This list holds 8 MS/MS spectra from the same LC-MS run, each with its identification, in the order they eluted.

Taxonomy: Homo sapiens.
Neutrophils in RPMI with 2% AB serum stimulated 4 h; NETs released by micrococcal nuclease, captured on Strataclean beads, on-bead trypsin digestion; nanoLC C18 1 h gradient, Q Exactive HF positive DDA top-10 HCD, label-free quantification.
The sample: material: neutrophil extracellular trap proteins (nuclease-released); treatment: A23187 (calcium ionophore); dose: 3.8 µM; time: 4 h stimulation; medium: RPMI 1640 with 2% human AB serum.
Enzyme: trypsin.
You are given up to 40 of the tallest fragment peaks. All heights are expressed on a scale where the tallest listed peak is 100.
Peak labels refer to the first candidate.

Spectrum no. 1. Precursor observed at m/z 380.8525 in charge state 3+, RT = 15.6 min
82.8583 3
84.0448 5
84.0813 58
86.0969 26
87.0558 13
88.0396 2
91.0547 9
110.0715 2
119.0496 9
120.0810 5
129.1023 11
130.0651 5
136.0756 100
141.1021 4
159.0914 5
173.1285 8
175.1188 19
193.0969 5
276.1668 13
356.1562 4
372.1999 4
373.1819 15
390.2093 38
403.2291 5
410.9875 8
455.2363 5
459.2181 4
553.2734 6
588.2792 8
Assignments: 84.0448: E-H2O immonium | 84.0813: K-NH3 immonium | 87.0558: N immonium | 136.0756: Y immonium | 159.0914: W immonium | 175.1188: y1 | 276.1668: y2 | 372.1999: y3-H2O | 373.1819: y3-NH3 | 390.2093: y3 | 553.2734: y4 | 588.2792: b5
Match: KWESGYNTR - confident, 99%

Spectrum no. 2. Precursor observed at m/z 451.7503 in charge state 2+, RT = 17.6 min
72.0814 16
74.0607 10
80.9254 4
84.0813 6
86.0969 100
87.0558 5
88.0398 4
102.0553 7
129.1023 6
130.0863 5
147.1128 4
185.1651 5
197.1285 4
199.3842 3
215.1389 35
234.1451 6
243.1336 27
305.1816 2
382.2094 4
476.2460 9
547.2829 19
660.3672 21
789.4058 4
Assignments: 84.0813: K-NH3 immonium | 86.0969: L/I immonium | 87.0558: N immonium | 102.0553: E immonium | 129.1023: y1-H2O | 130.0863: y1-NH3 | 147.1128: y1 | 215.1389: a2 | 234.1451: y2 | 243.1336: b2 | 305.1816: y3 | 476.2460: y5 | 547.2829: y6 | 660.3672: y7 | 789.4058: y8
Match: LELAGNASK - confident, 99%

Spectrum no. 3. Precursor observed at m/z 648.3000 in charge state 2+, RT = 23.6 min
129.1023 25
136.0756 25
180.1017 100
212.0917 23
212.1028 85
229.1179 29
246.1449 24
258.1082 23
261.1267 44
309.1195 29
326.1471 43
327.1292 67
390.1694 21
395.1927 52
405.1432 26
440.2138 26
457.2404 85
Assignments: 136.0756: Y immonium | 229.1179: y2-NH3 | 246.1449: y2 | 261.1267: b2 | 326.1471: int. PNN | 390.1694: b3 | 405.1432: int. M[+15.9949]EQ | 440.2138: y4-NH3 | 457.2404: y4
Match: LM[+15.9949]EQYGTPNNI - probable, 90%

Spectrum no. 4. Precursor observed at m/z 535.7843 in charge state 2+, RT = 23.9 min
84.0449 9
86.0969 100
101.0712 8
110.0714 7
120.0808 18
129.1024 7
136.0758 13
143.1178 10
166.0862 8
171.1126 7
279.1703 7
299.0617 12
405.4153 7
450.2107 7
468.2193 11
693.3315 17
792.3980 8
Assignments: 84.0449: Q-NH3 immonium | 86.0969: L/I immonium | 101.0712: Q immonium | 110.0714: H immonium | 120.0808: F immonium | 166.0862: y1 | 279.1703: y2 | 450.2107: b5-H2O | 468.2193: b5 | 693.3315: b7 | 792.3980: b8
Match: ASHTAPQVLF - probable, 85%

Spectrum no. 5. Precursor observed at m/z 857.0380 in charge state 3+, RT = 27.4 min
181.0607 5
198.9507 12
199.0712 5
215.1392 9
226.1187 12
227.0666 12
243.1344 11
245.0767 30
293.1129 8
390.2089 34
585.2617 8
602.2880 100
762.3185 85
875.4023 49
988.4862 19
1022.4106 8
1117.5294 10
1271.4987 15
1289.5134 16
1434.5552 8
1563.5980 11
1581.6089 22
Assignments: 215.1392: int. EL-CO | 227.0666: b2-H2O | 243.1344: int. EL | 245.0767: b2 | 293.1129: int. EY | 390.2089: y3 | 585.2617: y5-NH3 | 602.2880: y5 | 762.3185: y6 | 875.4023: y7 | 988.4862: y8 | 1117.5294: y9 | 1271.4987: b11-H2O | 1289.5134: b11 | 1434.5552: b12-H2O | 1563.5980: b13-H2O | 1581.6089: b13
Match: EDLSDEAERDEYELLC[+57.0215]PDNTR - probable, 90%

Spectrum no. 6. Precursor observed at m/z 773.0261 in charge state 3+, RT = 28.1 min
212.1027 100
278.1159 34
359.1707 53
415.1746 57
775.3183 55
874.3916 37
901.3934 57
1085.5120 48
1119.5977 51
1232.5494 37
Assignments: 212.1027: int. PN | 278.1159: y2 | 359.1707: int. PNF | 415.1746: y3 | 775.3183: y7 | 874.3916: y8 | 901.3934: b9 | 1085.5120: b11 | 1232.5494: y11
Match: GGHFC[+57.0215]GATLIAPNFVMSAAHC[+57.0215]V - probable, 90%

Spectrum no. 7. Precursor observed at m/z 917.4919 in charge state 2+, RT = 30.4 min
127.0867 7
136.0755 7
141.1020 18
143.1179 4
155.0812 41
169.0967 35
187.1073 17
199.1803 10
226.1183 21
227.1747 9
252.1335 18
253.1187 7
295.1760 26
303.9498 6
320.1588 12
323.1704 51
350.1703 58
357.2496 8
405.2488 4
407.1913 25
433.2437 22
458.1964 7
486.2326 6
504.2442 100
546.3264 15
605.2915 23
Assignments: 127.0867: int. PG-CO | 136.0755: Y immonium | 141.1020: int. PA-CO | 155.0812: int. PG | 169.0967: int. PA | 199.1803: a2 | 226.1183: int. GPA | 227.1747: b2 | 252.1335: int. PGP | 253.1187: y2 | 320.1588: int. GYV | 323.1704: int. PGPA | 350.1703: y3 | 407.1913: y4 | 433.2437: int. IGYV | 458.1964: int. SNQQ | 504.2442: y5 | 546.3264: b5 | 605.2915: y6
Match: IIGYVISNQQITPGPAY - probable, 90%

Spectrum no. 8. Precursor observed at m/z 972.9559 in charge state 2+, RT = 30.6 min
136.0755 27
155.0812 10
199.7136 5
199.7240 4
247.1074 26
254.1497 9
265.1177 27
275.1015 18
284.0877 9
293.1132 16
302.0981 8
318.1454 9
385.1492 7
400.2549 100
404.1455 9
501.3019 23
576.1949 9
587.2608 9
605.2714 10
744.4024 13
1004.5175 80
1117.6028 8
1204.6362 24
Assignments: 136.0755: Y immonium | 155.0812: int. PG | 254.1497: int. PGV | 265.1177: a2 | 275.1015: b2-H2O | 284.0877: int. EDG-H2O | 293.1132: b2 | 302.0981: int. EDG | 318.1454: int. PYG | 400.2549: y4 | 404.1455: b3-H2O | 501.3019: y5 | 576.1949: b5-H2O | 605.2714: int. PYGWT | 744.4024: y7 | 1004.5175: y9 | 1117.6028: y10 | 1204.6362: y11
Match: EYEDGFSLPYGWTPGVK - probable, 90%